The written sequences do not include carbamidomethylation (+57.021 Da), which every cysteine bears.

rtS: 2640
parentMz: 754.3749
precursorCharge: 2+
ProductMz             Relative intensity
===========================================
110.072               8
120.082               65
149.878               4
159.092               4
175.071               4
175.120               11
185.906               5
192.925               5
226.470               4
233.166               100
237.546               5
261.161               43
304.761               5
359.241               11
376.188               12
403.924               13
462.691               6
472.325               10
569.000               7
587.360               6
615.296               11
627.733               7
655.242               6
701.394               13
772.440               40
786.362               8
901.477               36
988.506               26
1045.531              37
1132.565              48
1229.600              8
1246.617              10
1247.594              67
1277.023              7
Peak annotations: y1 = 175.120, y3 = 359.241, y4 = 472.325, y5 = 587.360, y6 = 701.394, y7 = 772.440, y8 = 901.477, y9 = 988.506, y10 = 1045.531, y11 = 1132.565, y12 = 1247.594, b2 = 261.161, b3 = 376.188, y12-H2O 2+ = 615.296, a2 = 233.166, Imm-F = 120.082
Best candidate: FLN(deam)SGSEANDLALR
Certainty: 0.99
Mods: deamidation on N3
Elemental formula: C64H102N18O24
Precursor error: +2.5 ppm
Protein: 5-phosphohydroxy-L-lysine phospho-lyase (PHYKPL, Q8IUZ5)
Order taken from the database: F1-L2, A12-L13

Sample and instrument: In terms of species, the sample is from Homo sapiens. Precursor fragmentation: HCD.